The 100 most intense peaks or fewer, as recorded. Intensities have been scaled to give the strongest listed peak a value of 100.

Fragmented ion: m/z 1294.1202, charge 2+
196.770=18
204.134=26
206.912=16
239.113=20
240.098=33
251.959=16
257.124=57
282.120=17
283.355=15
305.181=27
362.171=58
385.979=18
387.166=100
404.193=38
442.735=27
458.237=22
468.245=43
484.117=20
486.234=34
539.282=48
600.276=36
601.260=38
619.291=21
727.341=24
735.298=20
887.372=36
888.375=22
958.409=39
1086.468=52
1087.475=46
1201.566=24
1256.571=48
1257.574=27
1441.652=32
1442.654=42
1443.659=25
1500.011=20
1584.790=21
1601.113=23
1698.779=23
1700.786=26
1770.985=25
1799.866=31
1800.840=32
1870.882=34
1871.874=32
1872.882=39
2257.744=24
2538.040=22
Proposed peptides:
- QQFVDVATGSLGQGLGAAC[Carbamidomethyl]GMAYTGK (prob. 99%)
PTMs: carbamidomethylation on C19
Formula: C110H175N31O37S2
Monoisotopic mass: 2586.2207 Da
Explained intensity: 70%
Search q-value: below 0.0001
Residues the ladder does not order: V4-V6, A7-T8, G9-L11, G12-Q13, G14-L15, G16-A17, G20-M21, G25-K26
Peak labels: y2 204.13 | y3 305.18 | y4 468.25 | y5 539.28 | y7 727.34 | y8 887.37 | y9 958.41 | y11 1086.47 | y13 1256.57 | y15 1441.65 | y18 1698.78 | y20 1870.88 | b2 257.12 | b3 404.19 | b2-H2O 239.11 | b2-NH3 240.10 | b3-NH3 387.17 | b4-NH3 486.23 | b5-H2O 600.28 | b5-NH3 601.26 | internal-FVD 362.17 | y8 M+1 888.38 | y11 M+1 1087.48 | y13 M+1 1257.57 | y15 M+1 1442.65 | y15 M+2 1443.66 | y20 M+1 1871.87 | y20 M+2 1872.88

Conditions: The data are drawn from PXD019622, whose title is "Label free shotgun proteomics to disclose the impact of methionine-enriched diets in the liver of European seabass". The sample analysed here came from Dicentrarchus labrax. Protein digestion was performed with trypsin. The peptides were measured on Q Exactive.